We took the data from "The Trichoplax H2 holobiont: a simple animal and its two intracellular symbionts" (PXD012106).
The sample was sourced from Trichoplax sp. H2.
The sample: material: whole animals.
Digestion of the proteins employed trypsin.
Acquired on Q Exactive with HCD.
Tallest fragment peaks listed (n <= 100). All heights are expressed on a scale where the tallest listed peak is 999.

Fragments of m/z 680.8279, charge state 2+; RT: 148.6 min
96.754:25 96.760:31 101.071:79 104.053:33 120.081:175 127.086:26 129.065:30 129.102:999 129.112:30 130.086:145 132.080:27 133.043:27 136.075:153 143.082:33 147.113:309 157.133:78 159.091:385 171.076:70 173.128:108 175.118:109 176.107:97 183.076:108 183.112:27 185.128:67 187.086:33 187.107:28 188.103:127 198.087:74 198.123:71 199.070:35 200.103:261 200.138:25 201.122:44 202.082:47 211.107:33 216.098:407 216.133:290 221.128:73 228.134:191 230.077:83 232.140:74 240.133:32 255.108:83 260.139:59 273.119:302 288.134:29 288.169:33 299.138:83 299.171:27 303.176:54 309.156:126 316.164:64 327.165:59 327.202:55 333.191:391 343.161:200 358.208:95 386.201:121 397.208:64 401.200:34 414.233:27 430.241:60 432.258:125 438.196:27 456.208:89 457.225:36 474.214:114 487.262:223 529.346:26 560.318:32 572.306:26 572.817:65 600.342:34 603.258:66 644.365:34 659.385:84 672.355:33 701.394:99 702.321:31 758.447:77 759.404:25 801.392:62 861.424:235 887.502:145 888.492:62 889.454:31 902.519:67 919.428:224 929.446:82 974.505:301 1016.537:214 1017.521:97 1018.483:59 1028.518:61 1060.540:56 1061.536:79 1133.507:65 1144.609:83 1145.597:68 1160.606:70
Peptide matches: {"INDVC[Carbamidomethyl]DDLIQR": "strong, 90%"}
Elemental formula: C55H93N17O21S; Theoretical neutral mass: 1359.6453 Da; Matched intensity: 11%; Bond coverage: 8 of 10; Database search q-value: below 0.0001; Protein: Cholesterol side-chain cleavage enzyme, mitochondrial (TRIADDRAFT_12811, B3RJ76); Observed mass: 1359.641 Da; Order taken from the database: I1-N2
Annotation: 101.07 -> imm(Q); 129.11 -> imm(R); 133.04 -> imm(C(cam)); 175.12 -> y1; 200.14 -> a2; 211.11 -> b2-NH3; 228.13 -> b2; 303.18 -> y2; 343.16 -> b3; 529.35 -> y4; 644.37 -> y5; 759.40 -> y6; 919.43 -> y7; 1018.48 -> y8; 1133.51 -> y9
Probably mixed in: NTGIIC[Carbamidomethyl]TIGPASR (2+), giving 216.10 -> b2; 273.12 -> b3; 386.20 -> b4; 430.24 -> y4; 487.26 -> y5; 600.34 -> y6; 701.39 -> y7; 861.42 -> y8; 974.51 -> y9; 1144.61 -> y11